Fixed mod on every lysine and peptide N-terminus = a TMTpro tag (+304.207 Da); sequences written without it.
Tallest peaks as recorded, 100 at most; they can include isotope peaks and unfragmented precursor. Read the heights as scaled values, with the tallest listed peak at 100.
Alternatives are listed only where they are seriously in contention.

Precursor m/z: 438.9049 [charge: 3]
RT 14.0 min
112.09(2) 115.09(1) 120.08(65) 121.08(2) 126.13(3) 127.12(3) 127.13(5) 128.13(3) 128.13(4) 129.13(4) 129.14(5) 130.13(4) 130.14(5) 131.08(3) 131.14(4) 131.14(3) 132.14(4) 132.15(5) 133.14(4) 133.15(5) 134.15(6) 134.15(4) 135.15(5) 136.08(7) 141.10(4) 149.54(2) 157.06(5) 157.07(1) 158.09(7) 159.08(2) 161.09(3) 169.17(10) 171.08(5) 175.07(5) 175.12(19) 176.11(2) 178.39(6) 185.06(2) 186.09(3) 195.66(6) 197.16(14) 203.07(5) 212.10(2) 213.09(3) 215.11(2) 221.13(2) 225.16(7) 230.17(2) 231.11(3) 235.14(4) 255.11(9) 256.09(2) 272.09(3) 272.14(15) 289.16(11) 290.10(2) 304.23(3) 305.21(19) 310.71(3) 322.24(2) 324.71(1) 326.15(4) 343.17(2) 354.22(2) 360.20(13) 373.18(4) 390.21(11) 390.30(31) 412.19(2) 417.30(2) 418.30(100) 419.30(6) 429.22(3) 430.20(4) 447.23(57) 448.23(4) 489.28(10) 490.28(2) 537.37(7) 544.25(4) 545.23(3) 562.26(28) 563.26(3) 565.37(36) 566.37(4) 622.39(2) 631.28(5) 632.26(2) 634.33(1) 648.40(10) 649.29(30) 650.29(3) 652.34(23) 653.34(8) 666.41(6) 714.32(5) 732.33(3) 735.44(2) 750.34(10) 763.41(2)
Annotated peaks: b1 (418.30); immonium F (120.08); y4 (447.23); b2 (565.37); a1 (390.30); y6 (649.29); y5 (562.26); tag ion (305.21); y1 (175.12); y2-NH3 (272.14); y3 (360.20); y2 (289.16); b3-H2O (648.40); y7 (750.34); a2 (537.37); y1-NH3 (158.09); b3 (666.41); reporter ion (134.15); b1 13C (419.30); reporter ion (135.15); y6-H2O (631.28); reporter ion (133.15); reporter ion (130.14); int. SD-CO (175.07); reporter ion (127.13); reporter ion (132.15); int. SD (203.07); reporter ion (129.14); y5-H2O (544.25); reporter ion (131.14); reporter ion (130.13); y4-NH3 (430.20); reporter ion (129.13); reporter ion (134.15); y4 13C (448.23); reporter ion (133.14); b2 13C (566.37); reporter ion (132.14); reporter ion (128.13); reporter ion (126.13); int. SA-CO (131.08); reporter ion (131.14); reporter ion (127.12); reporter ion (128.13); y7-H2O (732.33); y6 13C (650.29); y5 13C (563.26); int. SDS-H2O (272.09); y5-NH3 (545.23); y4-H2O (429.22); y4-H2O^2 (215.11); y3-NH3 (343.17); int. SA (159.08); int. SD-H2O (185.06); immonium R-NH3 (112.09); int. SDS (290.10); y6-NH3 (632.26); immonium F 13C (121.08); b4-H2O (735.44)
Sequence: IFTSDSANR
Conf.: very strong
Modifications: only the fixed ones
Formula: C50[13C]7H92N14[15N]2O19
Monoisotopic mass: 1313.6900 Da
Error: +2.2 ppm
Matched intensity: 76%
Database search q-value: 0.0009
Protein: Single-stranded nucleic acid-binding protein (SBP1, P10080)
Protein positions: 228-236
Species: Saccharomyces cerevisiae
Precursor neutral mass: 1313.693 Da
Residues the ladder does not order: none

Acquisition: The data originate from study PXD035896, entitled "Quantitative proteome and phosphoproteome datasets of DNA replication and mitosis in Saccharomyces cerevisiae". Organism: Saccharomyces cerevisiae. Experimental condition: strain: W303; material: cells; genotype: wild type; medium: YEPD (yeast extract, peptone, glucose); method: TMT isobaric labelling. Peptides were generated by digestion with trypsin. Fragmentation was done with HCD.